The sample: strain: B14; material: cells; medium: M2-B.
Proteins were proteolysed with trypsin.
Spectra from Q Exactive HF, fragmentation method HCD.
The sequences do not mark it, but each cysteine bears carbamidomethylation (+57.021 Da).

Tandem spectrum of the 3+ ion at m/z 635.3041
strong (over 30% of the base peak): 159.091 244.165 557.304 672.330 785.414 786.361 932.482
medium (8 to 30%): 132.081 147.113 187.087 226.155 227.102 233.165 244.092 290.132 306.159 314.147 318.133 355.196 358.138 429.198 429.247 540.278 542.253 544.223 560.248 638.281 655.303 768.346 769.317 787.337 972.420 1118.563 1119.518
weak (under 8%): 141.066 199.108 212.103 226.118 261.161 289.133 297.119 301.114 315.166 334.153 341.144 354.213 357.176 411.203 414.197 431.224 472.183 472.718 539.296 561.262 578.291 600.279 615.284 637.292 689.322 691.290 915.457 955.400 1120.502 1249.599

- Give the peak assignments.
  147.11 → y(1)
159.09 → immonium W
199.11 → internal PE-CO
212.10 → internal NP
226.12 → internal QP
226.16 → y(2)-H2O
227.10 → internal PE
233.17 → internal FL-CO
244.09 → internal DQ
244.17 → y(2)
261.16 → internal FL
301.11 → internal DQG
306.16 → internal WF-CO
314.15 → internal QGQ
315.17 → b(3)
334.15 → internal WF
341.14 → internal NPE
354.21 → y(3)-H2O
355.20 → y(3)-NH3
357.18 → internal LDQ
414.20 → internal LDQG
429.25 → y(4)
472.18 → internal NPEM
540.28 → y(5)-NH3
544.22 → internal PEMW
557.30 → y(5)
560.25 → b(9)++
637.29 → b(6)-H2O
638.28 → b(6)-NH3
655.30 → b(6)
672.33 → y(6)
691.29 → internal PEMWF
769.32 → b(7)-NH3
785.41 → y(7)
915.46 → y(8)-NH3
932.48 → y(8)
955.40 → b(8)-NH3
972.42 → b(8)
1118.56 → y(9)
1249.60 → y(10)

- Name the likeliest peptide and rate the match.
  ADKNPEMWFLDQGQPK
How sure: 99%

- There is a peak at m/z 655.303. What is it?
  Ion b(6) is the peak at m/z 655.303: the first 6 residues (ADKNPE), charge 1+.

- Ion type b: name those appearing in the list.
  b3, b6, b8 and b9.